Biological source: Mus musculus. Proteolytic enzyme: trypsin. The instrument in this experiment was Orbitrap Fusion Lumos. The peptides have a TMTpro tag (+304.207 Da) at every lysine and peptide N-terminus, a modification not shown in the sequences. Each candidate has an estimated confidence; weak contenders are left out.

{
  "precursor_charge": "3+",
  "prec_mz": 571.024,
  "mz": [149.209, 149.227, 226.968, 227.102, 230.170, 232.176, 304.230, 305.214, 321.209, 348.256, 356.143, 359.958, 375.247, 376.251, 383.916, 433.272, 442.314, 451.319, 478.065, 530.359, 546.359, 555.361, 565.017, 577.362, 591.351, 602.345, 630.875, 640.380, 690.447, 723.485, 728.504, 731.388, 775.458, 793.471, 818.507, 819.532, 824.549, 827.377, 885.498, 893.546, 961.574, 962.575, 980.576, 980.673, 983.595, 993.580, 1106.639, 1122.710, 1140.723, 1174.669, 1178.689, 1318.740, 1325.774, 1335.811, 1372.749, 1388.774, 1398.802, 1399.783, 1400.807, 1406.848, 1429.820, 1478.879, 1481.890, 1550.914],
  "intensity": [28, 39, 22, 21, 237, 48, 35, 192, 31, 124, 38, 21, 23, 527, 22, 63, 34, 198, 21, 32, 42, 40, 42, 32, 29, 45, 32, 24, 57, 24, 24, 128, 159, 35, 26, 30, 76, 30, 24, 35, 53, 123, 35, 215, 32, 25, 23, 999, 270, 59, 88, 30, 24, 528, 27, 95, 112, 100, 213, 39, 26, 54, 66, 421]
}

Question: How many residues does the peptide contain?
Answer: A total of 7 residues.

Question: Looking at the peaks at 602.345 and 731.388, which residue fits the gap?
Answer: The interval measures 129.043 and matches glutamate (E), residue mass 129.043.

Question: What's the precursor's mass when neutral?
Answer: A neutral mass of 1710.050 Da follows from (m/z − 1.00728) × 3.

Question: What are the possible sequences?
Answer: APEEPKK
ID confidence: fairly confident

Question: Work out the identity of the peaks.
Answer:
- 305.214: tag ion
- 348.256: a(1)
- 356.143: PEE internal
- 376.251: b(1)
- 442.314: y(2)^2
- 451.319: y(1)
- 546.359: y(4)-18^2
- 555.361: y(4)^2
- 565.017: precursor-18^3
- 602.345: b(3)
- 630.875: b(6)^2
- 731.388: b(4)
- 885.498: PEEPK internal
- 980.673: y(3)
- 1335.811: y(6)

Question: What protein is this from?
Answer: Titin (Ttn, A2ASS6), residues 10712 to 10718.

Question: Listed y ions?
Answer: y1, y2, y3, y4 and y6.

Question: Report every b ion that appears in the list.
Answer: b1, b3, b4 and b6.